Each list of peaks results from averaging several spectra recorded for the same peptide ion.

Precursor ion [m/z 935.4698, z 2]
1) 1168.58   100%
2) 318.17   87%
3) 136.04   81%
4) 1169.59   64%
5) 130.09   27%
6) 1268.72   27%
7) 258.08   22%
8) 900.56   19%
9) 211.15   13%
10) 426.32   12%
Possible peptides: {"VWPGYVYFPDFLNPR": "60%"}
Peak assignments: 136.04 [imm. Y] | 258.08 [a2] | 1168.58 [y9] | 1169.59 [y9 13C]

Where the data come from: The biological source of the sample is Zea mays. The fragmentation method was HCD. The fragment scans are low resolution (about ±0.5 m/z).